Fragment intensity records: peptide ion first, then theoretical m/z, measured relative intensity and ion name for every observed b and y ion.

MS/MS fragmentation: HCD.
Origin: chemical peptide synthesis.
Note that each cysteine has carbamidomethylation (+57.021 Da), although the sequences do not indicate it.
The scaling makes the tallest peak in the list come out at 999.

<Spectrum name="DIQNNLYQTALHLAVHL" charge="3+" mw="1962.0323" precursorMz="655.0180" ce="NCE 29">
<peaks>
  <p mz="1265.700" rel_int="155" ann="y11"/>
  <p mz="1102.637" rel_int="175" ann="y10"/>
  <p mz="974.578" rel_int="216" ann="y9"/>
  <p mz="867.968" rel_int="598" ann="y15++"/>
  <p mz="803.939" rel_int="999" ann="y14++"/>
  <p mz="802.493" rel_int="124" ann="y7"/>
  <p mz="746.917" rel_int="443" ann="y13++"/>
  <p mz="698.347" rel_int="72" ann="b6"/>
  <p mz="689.896" rel_int="443" ann="y12++"/>
  <p mz="689.409" rel_int="258" ann="y6"/>
  <p mz="633.354" rel_int="906" ann="y11++"/>
  <p mz="585.263" rel_int="82" ann="b5"/>
  <p mz="552.350" rel_int="227" ann="y5"/>
  <p mz="551.822" rel_int="299" ann="y10++"/>
  <p mz="487.793" rel_int="165" ann="y9++"/>
  <p mz="471.220" rel_int="62" ann="b4"/>
  <p mz="439.266" rel_int="175" ann="y4"/>
  <p mz="368.229" rel_int="113" ann="y3"/>
  <p mz="357.177" rel_int="206" ann="b3"/>
  <p mz="345.208" rel_int="93" ann="y6++"/>
  <p mz="269.161" rel_int="463" ann="y2"/>
  <p mz="229.118" rel_int="598" ann="b2"/>
  <p mz="132.102" rel_int="227" ann="y1"/>
</peaks>
</Spectrum>

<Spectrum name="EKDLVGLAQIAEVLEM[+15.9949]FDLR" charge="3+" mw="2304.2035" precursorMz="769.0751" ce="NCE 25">
<peaks>
  <p mz="1479.842" rel_int="10" ann="b14"/>
  <p mz="1366.758" rel_int="110" ann="b13"/>
  <p mz="1351.693" rel_int="60" ann="y11"/>
  <p mz="1267.689" rel_int="240" ann="b12"/>
  <p mz="1238.609" rel_int="370" ann="y10"/>
  <p mz="1167.571" rel_int="380" ann="y9"/>
  <p mz="1138.647" rel_int="90" ann="b11"/>
  <p mz="1067.609" rel_int="130" ann="b10"/>
  <p mz="1038.529" rel_int="380" ann="y8"/>
  <p mz="1009.511" rel_int="10" ann="b18++"/>
  <p mz="954.525" rel_int="330" ann="b9"/>
  <p mz="939.460" rel_int="919" ann="y7"/>
  <p mz="878.464" rel_int="20" ann="b16++"/>
  <p mz="860.951" rel_int="20" ann="y15++"/>
  <p mz="826.467" rel_int="120" ann="b8"/>
  <p mz="826.376" rel_int="999" ann="y6"/>
  <p mz="804.946" rel_int="30" ann="b15++"/>
  <p mz="775.898" rel_int="20" ann="y13++"/>
  <p mz="755.430" rel_int="170" ann="b7"/>
  <p mz="740.424" rel_int="20" ann="b14++"/>
  <p mz="740.379" rel_int="20" ann="y12++"/>
  <p mz="697.334" rel_int="400" ann="y5"/>
  <p mz="683.882" rel_int="130" ann="b13++"/>
  <p mz="676.350" rel_int="20" ann="y11++"/>
  <p mz="642.346" rel_int="40" ann="b6"/>
  <p mz="634.348" rel_int="280" ann="b12++"/>
  <p mz="619.808" rel_int="30" ann="y10++"/>
  <p mz="585.324" rel_int="130" ann="b5"/>
  <p mz="584.289" rel_int="30" ann="y9++"/>
  <p mz="569.827" rel_int="70" ann="b11++"/>
  <p mz="550.298" rel_int="250" ann="y4"/>
  <p mz="534.308" rel_int="80" ann="b10++"/>
  <p mz="519.768" rel_int="100" ann="y8++"/>
  <p mz="486.256" rel_int="40" ann="b4"/>
  <p mz="477.766" rel_int="120" ann="b9++"/>
  <p mz="470.234" rel_int="180" ann="y7++"/>
  <p mz="413.737" rel_int="30" ann="b8++"/>
  <p mz="413.692" rel_int="50" ann="y6++"/>
  <p mz="403.230" rel_int="160" ann="y3"/>
  <p mz="378.219" rel_int="10" ann="b7++"/>
  <p mz="373.172" rel_int="20" ann="b3"/>
  <p mz="349.171" rel_int="30" ann="y5++"/>
  <p mz="288.203" rel_int="330" ann="y2"/>
  <p mz="258.145" rel_int="40" ann="b2"/>
  <p mz="175.119" rel_int="140" ann="y1"/>
</peaks>
</Spectrum>

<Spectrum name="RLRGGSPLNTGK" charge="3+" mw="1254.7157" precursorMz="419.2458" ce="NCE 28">
<peaks>
  <p mz="837.505" rel_int="10" ann="b8"/>
  <p mz="629.362" rel_int="90" ann="y6"/>
  <p mz="555.312" rel_int="829" ann="b11++"/>
  <p mz="550.315" rel_int="20" ann="y11++"/>
  <p mz="532.309" rel_int="50" ann="y5"/>
  <p mz="526.802" rel_int="360" ann="b10++"/>
  <p mz="476.278" rel_int="999" ann="b9++"/>
  <p mz="362.714" rel_int="30" ann="b7++"/>
  <p mz="315.184" rel_int="80" ann="y6++"/>
  <p mz="314.188" rel_int="100" ann="b6++"/>
  <p mz="305.182" rel_int="160" ann="y3"/>
  <p mz="270.672" rel_int="10" ann="b5++"/>
  <p mz="270.192" rel_int="10" ann="b2"/>
  <p mz="213.650" rel_int="30" ann="b3++"/>
  <p mz="204.134" rel_int="280" ann="y2"/>
  <p mz="147.113" rel_int="260" ann="y1"/>
</peaks>
</Spectrum>

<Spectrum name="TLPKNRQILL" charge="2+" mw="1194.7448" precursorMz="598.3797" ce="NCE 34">
<peaks>
  <p mz="981.620" rel_int="719" ann="y8"/>
  <p mz="951.573" rel_int="20" ann="b8"/>
  <p mz="884.568" rel_int="100" ann="y7"/>
  <p mz="756.473" rel_int="170" ann="y6"/>
  <p mz="710.431" rel_int="20" ann="b6"/>
  <p mz="642.430" rel_int="20" ann="y5"/>
  <p mz="547.856" rel_int="40" ann="y9++"/>
  <p mz="532.832" rel_int="20" ann="b9++"/>
  <p mz="491.314" rel_int="999" ann="y8++"/>
  <p mz="476.290" rel_int="50" ann="b8++"/>
  <p mz="442.787" rel_int="60" ann="y7++"/>
  <p mz="419.748" rel_int="50" ann="b7++"/>
  <p mz="245.186" rel_int="90" ann="y2"/>
  <p mz="215.139" rel_int="170" ann="b2"/>
  <p mz="132.102" rel_int="30" ann="y1"/>
</peaks>
</Spectrum>

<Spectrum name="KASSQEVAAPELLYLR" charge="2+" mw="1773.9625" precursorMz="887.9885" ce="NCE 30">
<peaks>
  <p mz="1575.838" rel_int="50" ann="y14"/>
  <p mz="1488.806" rel_int="60" ann="y13"/>
  <p mz="1401.774" rel_int="90" ann="y12"/>
  <p mz="1324.711" rel_int="20" ann="b13"/>
  <p mz="1273.715" rel_int="290" ann="y11"/>
  <p mz="1144.672" rel_int="480" ann="y10"/>
  <p mz="1098.543" rel_int="50" ann="b11"/>
  <p mz="1045.604" rel_int="919" ann="y9"/>
  <p mz="974.567" rel_int="589" ann="y8"/>
  <p mz="903.530" rel_int="999" ann="y7"/>
  <p mz="872.447" rel_int="340" ann="b9"/>
  <p mz="823.941" rel_int="10" ann="y15++"/>
  <p mz="806.477" rel_int="20" ann="y6"/>
  <p mz="801.410" rel_int="220" ann="b8"/>
  <p mz="730.373" rel_int="350" ann="b7"/>
  <p mz="677.434" rel_int="110" ann="y5"/>
  <p mz="631.305" rel_int="210" ann="b6"/>
  <p mz="606.317" rel_int="30" ann="b12++"/>
  <p mz="564.350" rel_int="60" ann="y4"/>
  <p mz="502.262" rel_int="100" ann="b5"/>
  <p mz="485.254" rel_int="70" ann="b10++"/>
  <p mz="451.266" rel_int="90" ann="y3"/>
  <p mz="374.203" rel_int="70" ann="b4"/>
  <p mz="288.203" rel_int="40" ann="y2"/>
  <p mz="287.171" rel_int="100" ann="b3"/>
  <p mz="200.139" rel_int="90" ann="b2"/>
  <p mz="175.119" rel_int="140" ann="y1"/>
</peaks>
</Spectrum>

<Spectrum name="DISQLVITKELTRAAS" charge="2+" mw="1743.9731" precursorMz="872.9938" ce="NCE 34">
<peaks>
  <p mz="1516.869" rel_int="30" ann="y14"/>
  <p mz="1429.837" rel_int="30" ann="y13"/>
  <p mz="1301.779" rel_int="220" ann="y12"/>
  <p mz="1188.695" rel_int="589" ann="y11"/>
  <p mz="1127.631" rel_int="30" ann="b10"/>
  <p mz="1089.626" rel_int="999" ann="y10"/>
  <p mz="976.542" rel_int="909" ann="y9"/>
  <p mz="875.495" rel_int="310" ann="y8"/>
  <p mz="820.473" rel_int="50" ann="b15++"/>
  <p mz="815.480" rel_int="50" ann="y15++"/>
  <p mz="769.445" rel_int="30" ann="b7"/>
  <p mz="758.938" rel_int="240" ann="y14++"/>
  <p mz="749.435" rel_int="30" ann="b13++"/>
  <p mz="747.400" rel_int="360" ann="y7"/>
  <p mz="715.422" rel_int="60" ann="y13++"/>
  <p mz="656.361" rel_int="180" ann="b6"/>
  <p mz="651.393" rel_int="90" ann="y12++"/>
  <p mz="618.357" rel_int="200" ann="y6"/>
  <p mz="594.851" rel_int="80" ann="y11++"/>
  <p mz="557.293" rel_int="519" ann="b5"/>
  <p mz="545.317" rel_int="70" ann="y10++"/>
  <p mz="505.273" rel_int="110" ann="y5"/>
  <p mz="488.775" rel_int="40" ann="y9++"/>
  <p mz="444.209" rel_int="470" ann="b4"/>
  <p mz="404.225" rel_int="60" ann="y4"/>
  <p mz="316.150" rel_int="140" ann="b3"/>
  <p mz="229.118" rel_int="659" ann="b2"/>
  <p mz="106.050" rel_int="40" ann="y1"/>
</peaks>
</Spectrum>

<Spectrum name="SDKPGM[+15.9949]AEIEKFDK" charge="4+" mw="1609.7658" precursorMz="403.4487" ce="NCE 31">
<peaks>
  <p mz="1183.566" rel_int="50" ann="y10"/>
  <p mz="1126.545" rel_int="40" ann="y9"/>
  <p mz="979.509" rel_int="180" ann="y8"/>
  <p mz="908.472" rel_int="110" ann="y7"/>
  <p mz="832.351" rel_int="60" ann="b8"/>
  <p mz="779.430" rel_int="340" ann="y6"/>
  <p mz="762.374" rel_int="40" ann="y13++"/>
  <p mz="666.346" rel_int="460" ann="y5"/>
  <p mz="640.813" rel_int="999" ann="y11++"/>
  <p mz="592.287" rel_int="130" ann="y10++"/>
  <p mz="563.776" rel_int="90" ann="y9++"/>
  <p mz="537.303" rel_int="350" ann="y4"/>
  <p mz="508.585" rel_int="70" ann="y13+++"/>
  <p mz="490.258" rel_int="210" ann="y8++"/>
  <p mz="485.235" rel_int="110" ann="b5"/>
  <p mz="470.243" rel_int="230" ann="y12+++"/>
  <p mz="454.740" rel_int="70" ann="y7++"/>
  <p mz="428.214" rel_int="40" ann="b4"/>
  <p mz="427.545" rel_int="140" ann="y11+++"/>
  <p mz="409.208" rel_int="569" ann="y3"/>
  <p mz="390.219" rel_int="180" ann="y6++"/>
  <p mz="316.639" rel_int="30" ann="b6++"/>
  <p mz="269.155" rel_int="70" ann="y4++"/>
  <p mz="262.140" rel_int="330" ann="y2"/>
  <p mz="203.066" rel_int="170" ann="b2"/>
  <p mz="147.113" rel_int="799" ann="y1"/>
</peaks>
</Spectrum>